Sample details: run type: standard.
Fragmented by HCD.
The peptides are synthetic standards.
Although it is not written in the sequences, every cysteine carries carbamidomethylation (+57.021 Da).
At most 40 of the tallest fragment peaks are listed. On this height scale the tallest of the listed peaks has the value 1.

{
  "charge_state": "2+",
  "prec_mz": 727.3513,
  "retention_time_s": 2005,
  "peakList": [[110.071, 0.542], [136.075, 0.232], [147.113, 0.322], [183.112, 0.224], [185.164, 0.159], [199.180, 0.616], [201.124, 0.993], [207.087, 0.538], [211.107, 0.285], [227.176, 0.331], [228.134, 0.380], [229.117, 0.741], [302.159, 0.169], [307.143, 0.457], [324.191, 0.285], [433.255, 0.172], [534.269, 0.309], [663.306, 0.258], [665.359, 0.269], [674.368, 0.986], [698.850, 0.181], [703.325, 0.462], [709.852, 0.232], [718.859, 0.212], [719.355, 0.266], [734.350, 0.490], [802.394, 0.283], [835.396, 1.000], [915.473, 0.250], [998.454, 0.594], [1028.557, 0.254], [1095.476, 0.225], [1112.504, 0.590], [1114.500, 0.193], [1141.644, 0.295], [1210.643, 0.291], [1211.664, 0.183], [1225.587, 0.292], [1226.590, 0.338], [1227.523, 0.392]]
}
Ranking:
* EVLNYTAENICK (prob. 0.99)
Modified residues: only the fixed ones | Molecular formula: C62H100N16O22S | Monoisotopic mass: 1452.6919 Da | Mass error: -2.6 ppm | Backbone bonds with an ion: 9 of 11 | Residues the ladder does not order: E1-V2, N9-I10
Ions assigned: 136.075 Imm-Y, 147.113 y1, 201.124 a2, 211.107 b2-H2O, 228.134 int. LN, 229.117 b2, 307.143 y2, 324.191 b3-H2O, 534.269 y4, 663.306 y5, 703.325 b6-NH3, 734.350 y6, 835.396 y7, 998.454 y8, 1095.476 y9-NH3, 1112.504 y9, 1225.587 y10, 1226.590 y10 isotope